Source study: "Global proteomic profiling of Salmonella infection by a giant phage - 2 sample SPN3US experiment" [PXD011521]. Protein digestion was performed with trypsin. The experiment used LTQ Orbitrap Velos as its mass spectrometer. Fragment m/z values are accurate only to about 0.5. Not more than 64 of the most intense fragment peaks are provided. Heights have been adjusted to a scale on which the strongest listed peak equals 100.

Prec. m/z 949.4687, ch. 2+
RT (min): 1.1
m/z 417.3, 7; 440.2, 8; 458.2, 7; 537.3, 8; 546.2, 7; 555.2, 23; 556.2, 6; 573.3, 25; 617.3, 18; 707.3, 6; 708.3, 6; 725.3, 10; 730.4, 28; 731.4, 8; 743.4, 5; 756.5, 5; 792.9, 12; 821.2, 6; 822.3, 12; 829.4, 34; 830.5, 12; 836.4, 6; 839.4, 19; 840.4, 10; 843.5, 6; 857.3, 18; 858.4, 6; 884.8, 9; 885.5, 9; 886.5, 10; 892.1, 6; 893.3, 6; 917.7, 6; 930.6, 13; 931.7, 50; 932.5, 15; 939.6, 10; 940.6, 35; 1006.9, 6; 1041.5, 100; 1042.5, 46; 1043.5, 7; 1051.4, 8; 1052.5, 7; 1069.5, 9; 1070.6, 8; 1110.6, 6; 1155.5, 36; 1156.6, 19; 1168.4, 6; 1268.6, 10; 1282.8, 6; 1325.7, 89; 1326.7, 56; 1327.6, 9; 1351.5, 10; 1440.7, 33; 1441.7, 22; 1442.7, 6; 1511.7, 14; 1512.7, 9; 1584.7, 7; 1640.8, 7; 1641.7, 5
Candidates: {"EKEAN[Deamidated]GLNPDVLAEIER": "very strong"}
Modifications: deamidation on N5
Error: -10.6 ppm
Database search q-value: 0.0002
Precursor neutral mass: 1896.923 Da
Order taken from the database: P9-D10, I15-R17
Peak labels:
417.3	y3
440.2	b4-H2O
458.2	b4
546.2	y4
555.2	b5-H2O
573.3	b5
617.3	y5
725.3	b7-H2O
730.4	y6
731.4	y6 isotope
743.4	b7
756.5	y14(2+)
829.4	y7
830.5	y7 isotope
839.4	b8-H2O
857.3	b8
858.4	b8 isotope
884.8	y16(2+)
940.6	p-H2O(2+)
1041.5	y9
1042.5	y9 isotope
1051.4	b10-H2O
1069.5	b10
1070.6	b10 isotope
1155.5	y10
1156.6	y10 isotope
1168.4	b11
1268.6	y11
1325.7	y12
1326.7	y12 isotope
1440.7	y13
1441.7	y13 isotope
1511.7	y14
1512.7	y14 isotope
1640.8	y15
1641.7	y15 isotope